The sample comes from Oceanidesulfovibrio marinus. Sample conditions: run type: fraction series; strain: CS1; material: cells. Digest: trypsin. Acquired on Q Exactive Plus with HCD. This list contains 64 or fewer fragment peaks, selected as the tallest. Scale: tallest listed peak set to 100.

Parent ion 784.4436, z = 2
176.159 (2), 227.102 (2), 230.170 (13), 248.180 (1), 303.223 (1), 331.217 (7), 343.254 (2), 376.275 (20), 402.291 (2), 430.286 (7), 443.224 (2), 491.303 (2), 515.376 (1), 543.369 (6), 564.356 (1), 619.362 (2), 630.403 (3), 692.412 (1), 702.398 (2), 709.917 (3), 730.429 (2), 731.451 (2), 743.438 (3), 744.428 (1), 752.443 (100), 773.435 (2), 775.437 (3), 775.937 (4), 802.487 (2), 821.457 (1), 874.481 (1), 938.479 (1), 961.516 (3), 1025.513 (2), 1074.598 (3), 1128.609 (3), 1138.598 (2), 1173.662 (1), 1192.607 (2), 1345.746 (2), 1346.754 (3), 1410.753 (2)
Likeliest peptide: (tmt)-TVLSTAM(ox)QDK(tmt)
Match confidence: 99%
Modifications: a TMT 6/10/11-plex tag on the N-terminus, oxidation on M7 and a TMT 6/10/11-plex tag on K10
Elemental formula: C61[13C]8H120N14[15N]2O22S
Calculated mass: 1566.8693 Da
Intensity explained: 87%
Cleavages seen: 9 of 9
From protein: Chemotaxis protein (DQK91_12130, A0A6P1ZGZ8)
Position in protein: 109-118
Species: Oceanidesulfovibrio marinus
Observed mass: 1566.873 Da
Order not shown by the fragments: none
Peaks accounted for:
176.159 2 unknown
227.102 2 unknown
230.170 13 intact tag
248.180 1 unknown
303.223 1 a1
331.217 7 b1
343.254 2 unknown
376.275 20 y1
402.291 2 a2
430.286 7 b2
443.224 2 unknown
491.303 2 y2
515.376 1 a3
543.369 6 b3
564.356 1 unknown
619.362 2 y3
630.403 3 b4
692.412 1 unknown
702.398 2 y4-CH4SO
709.917 3 unknown
730.429 2 unknown
731.451 2 b5
743.438 3 unknown
744.428 1 unknown
752.443 100 parent-CH4SO++
773.435 2 y5-CH4SO
775.437 3 parent-H2O++
775.937 4 parent-H2O++ isotope
802.487 2 b6
821.457 1 unknown
874.481 1 y6-CH4SO
938.479 1 y6
961.516 3 y7-CH4SO
1025.513 2 y7
1074.598 3 y8-CH4SO
1128.609 3 b9-CH4SO
1138.598 2 y8
1173.662 1 y9-CH4SO
1192.607 2 b9
1345.746 2 unknown
1346.754 3 unknown
1410.753 2 unknown